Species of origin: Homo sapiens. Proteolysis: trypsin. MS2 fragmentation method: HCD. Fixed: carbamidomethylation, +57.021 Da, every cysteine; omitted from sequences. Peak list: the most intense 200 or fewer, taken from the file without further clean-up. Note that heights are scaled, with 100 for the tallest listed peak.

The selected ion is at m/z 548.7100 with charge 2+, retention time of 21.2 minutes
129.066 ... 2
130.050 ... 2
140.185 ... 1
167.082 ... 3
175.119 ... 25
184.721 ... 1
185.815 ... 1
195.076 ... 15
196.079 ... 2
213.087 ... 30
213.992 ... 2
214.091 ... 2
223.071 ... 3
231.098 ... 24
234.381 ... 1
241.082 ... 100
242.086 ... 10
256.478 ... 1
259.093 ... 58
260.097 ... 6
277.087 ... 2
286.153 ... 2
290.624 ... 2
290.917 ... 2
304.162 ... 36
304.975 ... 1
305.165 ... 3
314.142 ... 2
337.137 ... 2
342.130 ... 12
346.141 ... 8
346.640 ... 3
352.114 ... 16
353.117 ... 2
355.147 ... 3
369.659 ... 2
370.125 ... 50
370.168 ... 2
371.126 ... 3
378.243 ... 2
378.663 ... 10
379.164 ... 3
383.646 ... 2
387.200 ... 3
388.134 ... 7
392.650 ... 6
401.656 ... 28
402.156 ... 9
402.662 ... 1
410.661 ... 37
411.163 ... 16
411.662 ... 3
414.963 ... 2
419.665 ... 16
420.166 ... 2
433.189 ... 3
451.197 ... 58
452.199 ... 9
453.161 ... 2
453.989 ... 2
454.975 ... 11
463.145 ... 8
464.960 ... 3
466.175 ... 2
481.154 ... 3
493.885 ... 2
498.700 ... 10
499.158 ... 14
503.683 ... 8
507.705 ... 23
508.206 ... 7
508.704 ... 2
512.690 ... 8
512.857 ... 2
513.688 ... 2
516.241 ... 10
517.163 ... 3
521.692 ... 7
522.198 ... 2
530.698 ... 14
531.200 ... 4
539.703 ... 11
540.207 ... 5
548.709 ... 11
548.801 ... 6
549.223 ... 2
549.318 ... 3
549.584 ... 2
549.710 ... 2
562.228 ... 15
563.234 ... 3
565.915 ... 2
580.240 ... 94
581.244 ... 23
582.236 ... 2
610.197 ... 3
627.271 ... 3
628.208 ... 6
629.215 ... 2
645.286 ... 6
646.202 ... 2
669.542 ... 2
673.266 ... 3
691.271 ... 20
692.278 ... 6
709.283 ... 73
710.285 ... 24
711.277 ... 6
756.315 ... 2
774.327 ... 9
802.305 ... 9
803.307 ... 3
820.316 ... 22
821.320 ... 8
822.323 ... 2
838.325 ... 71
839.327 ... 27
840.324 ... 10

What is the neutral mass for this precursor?
In daltons, 1095.405, from (m/z − 1.00728) × 2.

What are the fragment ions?
b2-H2O (241.08), y4 (580.24), y5 (709.28), y6 (838.33), b2 (259.09), y3 (451.20), b3-H2O (370.13), y6-H2O^2 (410.66), y2 (304.16), y6 M+1 (839.33), y1 (175.12), y5 M+1 (710.29), a2 (231.10), y4 M+1 (581.24), y6-H2O (820.32), y5-H2O (691.27), y6^2 (419.67), y6-H2O^2 M+1 (411.16), y4-H2O (562.23), parent^2 (548.71), parent-H2O^2 (539.70), b2-H2O M+1 (242.09), y6 M+2 (840.32), y4-CH4SO (516.24), y6-CH4SO (774.33), y3 M+1 (452.20), y6-H2O M+1 (821.32), y5-H2O^2 (346.14), b3 (388.13), b5-H2O (628.21), b2 M+1 (260.10), y5-CH4SO (645.29), y5-H2O M+1 (692.28), parent-H2O^2 M+1 (540.21), y2 M+1 (305.17), y6-H2O^2 M+2 (411.66), b3-H2O M+1 (371.13), y3-CH4SO (387.20), y4-H2O M+1 (563.23), y3-H2O (433.19), y5^2 (355.15), y5-H2O^2 M+1 (346.64), y4^2 (290.62), y2-H2O (286.15), y6^2 M+1 (420.17), b5-H2O M+1 (629.22), int EM[Oxidation] (277.09), y6-H2O M+2 (822.32)

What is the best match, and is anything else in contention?
EEEEEM[Oxidation]ER
Estimated confidence: 99%
Alternatives: n/a

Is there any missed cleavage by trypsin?
There are none.

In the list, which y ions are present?
y1, y2, y3, y4, y5 and y6.

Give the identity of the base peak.
The signal at m/z 241.082 is annotated b2-H2O: the first 2 residues (EE), charge 1+ after loss of water.

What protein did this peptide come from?
Calcipressin-1 (RCAN1, P53805), residues 223 to 230.